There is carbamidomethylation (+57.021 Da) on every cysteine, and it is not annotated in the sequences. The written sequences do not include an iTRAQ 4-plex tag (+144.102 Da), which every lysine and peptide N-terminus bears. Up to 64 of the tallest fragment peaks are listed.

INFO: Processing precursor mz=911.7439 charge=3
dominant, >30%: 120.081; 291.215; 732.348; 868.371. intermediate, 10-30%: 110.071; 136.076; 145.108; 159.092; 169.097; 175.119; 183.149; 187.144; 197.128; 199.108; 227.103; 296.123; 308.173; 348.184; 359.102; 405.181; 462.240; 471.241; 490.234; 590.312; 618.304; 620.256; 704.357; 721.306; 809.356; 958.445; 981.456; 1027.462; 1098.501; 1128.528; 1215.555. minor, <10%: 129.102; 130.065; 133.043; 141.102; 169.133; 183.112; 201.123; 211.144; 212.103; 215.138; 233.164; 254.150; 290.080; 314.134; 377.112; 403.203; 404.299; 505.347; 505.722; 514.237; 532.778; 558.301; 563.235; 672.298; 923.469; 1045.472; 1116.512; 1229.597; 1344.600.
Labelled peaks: 120.081 (immonium F); 133.043 (immonium C(cam)); 136.076 (immonium Y); 145.108 (cleaved tag); 175.119 (y1); 199.108 (internal PE-CO); 212.103 (internal NP); 227.103 (internal PE); 290.080 (internal CE); 296.123 (internal PES-H2O); 308.173 (b1); 314.134 (internal PES); 359.102 (internal CES-H2O); 377.112 (internal CES); 403.203 (y4); 471.241 (b2); 563.235 (y5); 590.312 (a3); 618.304 (b3); 620.256 (y6); 704.357 (a4); 721.306 (y7); 732.348 (b4); 809.356 (y14^2); 868.371 (y8); 958.445 (b6); 981.456 (y9); 1027.462 (b7-H2O); 1045.472 (b7); 1098.501 (b8-H2O); 1116.512 (b8); 1128.528 (y10); 1215.555 (y11); 1229.597 (b9); 1344.600 (y12)
Suggested sequence: YYFNPESALCESFIFTGCGGNR
Probability correct: 0.99
Theoretical neutral mass: 2732.2121 Da
Mass error: -0.8 ppm
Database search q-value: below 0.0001
Observed mass: 2732.210 Da

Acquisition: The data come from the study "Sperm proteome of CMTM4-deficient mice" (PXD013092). Sample species: Mus musculus. Recorded for this sample: material: sperm; itraq mix: Cmtm4 knockout and wild type. Digestion of the proteins employed trypsin. Instrument used: Q Exactive.